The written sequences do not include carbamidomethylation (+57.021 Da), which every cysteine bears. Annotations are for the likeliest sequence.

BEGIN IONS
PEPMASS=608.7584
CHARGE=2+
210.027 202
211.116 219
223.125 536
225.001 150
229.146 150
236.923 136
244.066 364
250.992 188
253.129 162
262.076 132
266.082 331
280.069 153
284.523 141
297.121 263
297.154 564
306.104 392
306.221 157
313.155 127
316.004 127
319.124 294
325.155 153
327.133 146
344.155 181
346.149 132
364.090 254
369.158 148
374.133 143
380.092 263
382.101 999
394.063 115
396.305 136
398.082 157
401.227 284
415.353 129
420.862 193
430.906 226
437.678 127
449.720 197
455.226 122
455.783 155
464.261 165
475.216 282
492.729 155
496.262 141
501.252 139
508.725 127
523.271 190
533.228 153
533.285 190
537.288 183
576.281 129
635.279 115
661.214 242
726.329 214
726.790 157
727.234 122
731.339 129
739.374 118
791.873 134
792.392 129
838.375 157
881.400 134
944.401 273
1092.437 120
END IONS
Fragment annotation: 327.133 b4-NH3, 344.155 b4, 726.329 y5, 944.401 y7
Putative IDs:
- ANSAM[+15.9949]CEYVR (confidence 0.90)
Precursor mass error: +0.8 ppm; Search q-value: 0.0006; Measured neutral mass: 1215.502 Da; Order taken from the database: A1-S3, C6-R10

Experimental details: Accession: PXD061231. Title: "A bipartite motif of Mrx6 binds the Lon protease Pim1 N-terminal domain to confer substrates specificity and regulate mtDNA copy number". Organism: Saccharomyces cerevisiae. Experimental condition: material: mitochondria. Proteolysis: trypsin. Data were collected on impact II. Processing: isotope clusters collapsed and converted to charge 1; other peaks left as measured.